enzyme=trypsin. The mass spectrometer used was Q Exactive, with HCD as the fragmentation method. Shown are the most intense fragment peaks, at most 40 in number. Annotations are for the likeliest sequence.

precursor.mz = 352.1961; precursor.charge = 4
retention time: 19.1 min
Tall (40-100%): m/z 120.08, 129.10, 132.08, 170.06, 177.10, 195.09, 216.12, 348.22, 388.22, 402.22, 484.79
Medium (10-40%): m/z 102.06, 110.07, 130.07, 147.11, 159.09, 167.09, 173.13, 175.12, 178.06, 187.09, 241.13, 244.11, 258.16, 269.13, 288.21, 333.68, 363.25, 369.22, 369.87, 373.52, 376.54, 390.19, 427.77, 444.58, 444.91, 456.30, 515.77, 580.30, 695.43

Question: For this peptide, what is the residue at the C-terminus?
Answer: Arginine, i.e. R.

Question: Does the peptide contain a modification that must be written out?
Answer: No, none to report.

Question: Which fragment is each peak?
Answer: 175.12 [y1], 456.30 [y4], 363.25 [y6++], 427.77 [y7++], 484.79 [y8++], 369.22 [y9+++], 388.22 [y10+++], 244.11 [b2], 216.12 [a2], 102.06 [E immonium], 110.07 [H immonium], 159.09 [W immonium]

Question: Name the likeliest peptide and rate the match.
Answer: GWGHNELRPIAR, probability 0.99

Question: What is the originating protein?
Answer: Mannosyl-oligosaccharide 1,2-alpha-mannosidase IB (MAN1A2, O60476), residues 199 to 210.

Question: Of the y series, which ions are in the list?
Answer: y1, y4, y6, y7, y8, y9 and y10.

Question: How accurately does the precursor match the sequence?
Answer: Calculated m/z 352.1916 implies an error of +12.7 ppm.